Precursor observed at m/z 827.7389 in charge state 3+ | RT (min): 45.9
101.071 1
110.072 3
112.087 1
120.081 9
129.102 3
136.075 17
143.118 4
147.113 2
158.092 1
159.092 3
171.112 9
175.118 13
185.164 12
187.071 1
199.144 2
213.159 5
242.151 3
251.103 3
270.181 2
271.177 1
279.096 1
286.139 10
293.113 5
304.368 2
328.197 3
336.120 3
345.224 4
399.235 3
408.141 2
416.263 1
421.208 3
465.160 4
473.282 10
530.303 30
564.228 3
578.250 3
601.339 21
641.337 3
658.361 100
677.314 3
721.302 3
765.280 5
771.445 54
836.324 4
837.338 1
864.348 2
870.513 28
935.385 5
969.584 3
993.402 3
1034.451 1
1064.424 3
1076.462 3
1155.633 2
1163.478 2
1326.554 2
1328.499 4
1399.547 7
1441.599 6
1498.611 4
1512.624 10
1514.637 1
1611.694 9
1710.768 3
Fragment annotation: H immonium = 110.072 | R-NH3 immonium = 112.087 | F immonium = 120.081 | Y immonium = 136.075 | a2 = 143.118 | y1-NH3 = 158.092 | b2 = 171.112 | y1 = 175.118 | internal-VI-CO = 185.164 | internal-DA = 187.071 | internal-VV = 199.144 | internal-VI = 213.159 | internal-IGA = 242.151 | internal-SY = 251.103 | internal-AVV = 270.181 | y2-NH3 = 271.177 | internal-DY = 279.096 | b3 = 286.139 | internal-YE = 293.113 | y3-NH3 = 328.197 | internal-GDY = 336.120 | y3 = 345.224 | y4-NH3 = 399.235 | internal-DYE = 408.141 | y4 = 416.263 | internal-GDYE = 465.160 | y5 = 473.282 | y6 = 530.303 | b5 = 578.250 | y7 = 601.339 | y8-NH3 = 641.337 | y8 = 658.361 | b6 = 677.314 | b12 2+ = 721.302 | y9 = 771.445 | y10 = 870.513 | y11 = 969.584 | b9 = 1076.462 | y13 = 1155.633 | b11 = 1326.554 | b12 = 1441.599 | b13 = 1512.624 | b14 = 1611.694 | b15 = 1710.768
Call: IGDYEVFDHSYDAVVIGAGGAGLR - 99%
Molecular formula: C111H165N29O36; Monoisotopic mass: 2480.1972 Da; Error: -0.9 ppm; Share of listed intensity explained: 88%; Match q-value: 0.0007; Order not fixed by the main ion series: I1-G2, Y4-E5, F7-H9, S10-Y11, G22-L23

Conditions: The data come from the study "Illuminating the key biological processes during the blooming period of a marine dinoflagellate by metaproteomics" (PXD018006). Sample organism: Prorocentrum donghaiense. Experimental condition: material: cells (field phytoplankton); setting: coastal sea, dinoflagellate bloom area; extract: tryptic peptides, high-pH reversed-phase fraction. Cleaved with trypsin. The mass spectrometer used was Q Exactive HF, with HCD as the fragmentation method.